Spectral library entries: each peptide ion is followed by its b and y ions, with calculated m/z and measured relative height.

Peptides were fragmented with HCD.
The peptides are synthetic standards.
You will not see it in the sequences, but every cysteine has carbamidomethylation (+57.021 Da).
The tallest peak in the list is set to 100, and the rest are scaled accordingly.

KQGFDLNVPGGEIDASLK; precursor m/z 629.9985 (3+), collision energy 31
147.113 7 (y1+)
257.161 1 (b2+)
260.197 3 (y2+)
347.229 5 (y3+)
402.206 3 (b7++)
418.266 11 (y4+)
451.740 3 (b8++)
461.251 2 (b4+)
493.761 100 (y10++)
533.293 9 (y5+)
543.295 1 (y11++)
576.278 15 (b5+)
646.377 8 (y6+)
689.362 17 (b6+)
775.420 4 (y7+)
803.405 66 (b7+)
832.441 13 (y8+)
871.441 2 (b17++)
889.463 41 (y9+)
902.473 30 (b8+)
986.515 83 (y10+)

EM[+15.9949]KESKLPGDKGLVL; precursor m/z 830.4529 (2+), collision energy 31
231.170 7 (y2+)
277.085 7 (b2+)
529.371 8 (y5+)
534.223 7 (b4+)
658.829 7 (b12++)
715.371 24 (b13++)
749.350 5 (b6+)
764.906 28 (b14++)
765.932 4 (y14++)
798.472 100 (y8+)
862.434 22 (b7+)
911.556 11 (y9+)
959.487 5 (b8+)
1039.651 6 (y10+)
1126.683 8 (y11+)
1255.726 6 (y12+)

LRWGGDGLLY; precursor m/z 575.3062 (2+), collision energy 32
182.081 35 (y1+)
270.192 4 (b2+)
295.165 22 (y2+)
371.685 2 (b7++)
428.227 3 (b8++)
484.769 1 (b9++)
685.342 11 (b6+)
742.363 32 (b7+)
855.447 100 (b8+)
968.531 32 (b9+)

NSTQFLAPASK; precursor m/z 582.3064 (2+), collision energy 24
147.113 4 (y1+)
202.082 49 (b2+)
234.145 8 (y2+)
303.130 10 (b3+)
305.182 3 (y3+)
402.235 91 (y4+)
431.188 12 (b4+)
431.245 9 (y8++)
473.272 72 (y5+)
481.769 24 (y9++)
525.285 6 (y10++)
578.257 16 (b5+)
586.356 58 (y6+)
691.341 9 (b6+)
733.424 100 (y7+)
762.378 11 (b7+)
861.483 58 (y8+)
930.468 1 (b9+)
962.531 43 (y9+)
1049.563 3 (y10+)

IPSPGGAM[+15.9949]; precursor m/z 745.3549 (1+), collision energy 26
166.053 1 (y1+)
211.144 4 (b2+)
237.090 1 (y2+)
294.112 3 (y3+)
298.176 2 (b3+)
351.133 2 (y4+)
395.229 2 (b4+)
448.186 100 (y5+)
452.250 4 (b5+)
509.272 4 (b6+)
535.218 27 (y6+)
580.309 20 (b7+)
632.271 32 (y7+)

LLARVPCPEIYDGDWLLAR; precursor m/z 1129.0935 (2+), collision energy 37
175.119 33 (y1+)
227.175 24 (b2+)
246.156 7 (y2+)
298.213 6 (b3+)
359.240 6 (y3+)
454.314 40 (b4+)
518.784 3 (b9++)
553.382 13 (b5+)
658.404 100 (y5+)
810.465 9 (b7+)
830.452 71 (y7+)
893.435 3 (b15++)
945.479 5 (y8+)
1036.561 17 (b9+)
1108.542 8 (y9+)
1149.645 6 (b10+)
1221.626 8 (y10+)
1427.735 38 (b12+)
1447.722 11 (y12+)
1599.784 38 (b14+)
1607.752 4 (y13+)
1704.805 25 (y14+)
1803.873 6 (y15+)

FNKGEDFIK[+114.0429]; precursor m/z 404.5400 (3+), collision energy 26
187.624 4 (y2++)
261.156 100 (y1+)
262.119 10 (b2+)
288.642 4 (b5++)
346.156 14 (b6++)
374.240 35 (y2+)
390.214 4 (b3+)
419.690 5 (b7++)
447.235 8 (b4+)
475.751 20 (y7++)
521.308 3 (y3+)
532.772 2 (y8++)
576.278 11 (b5+)
636.335 2 (y4+)
691.305 53 (b6+)
765.378 4 (y5+)
838.373 38 (b7+)
950.494 2 (y7+)
951.457 3 (b8+)

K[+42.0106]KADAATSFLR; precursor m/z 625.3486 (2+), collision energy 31
175.119 6 (y1+)
288.203 1 (y2+)
299.208 27 (b2+)
370.245 11 (b3+)
435.271 2 (y3+)
485.272 7 (b4+)
522.303 4 (y4+)
540.296 23 (y10++)
556.309 3 (b5+)
623.351 8 (y5+)
627.346 2 (b6+)
694.388 14 (y6+)
765.425 28 (y7+)
880.452 34 (y8+)
951.489 100 (y9+)
962.494 1 (b9+)
1079.584 10 (y10+)

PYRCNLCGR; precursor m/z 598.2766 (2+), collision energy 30
175.119 50 (y1+)
232.140 31 (y2+)
261.123 33 (b2+)
392.171 10 (y3+)
417.224 44 (b3+)
468.219 38 (y7++)
482.710 9 (b7++)
505.255 16 (y4+)
549.750 35 (y8++)
577.255 63 (b4+)
619.298 28 (y5+)
691.298 30 (b5+)
779.329 100 (y6+)
804.382 46 (b6+)
964.413 11 (b7+)
1021.434 32 (b8+)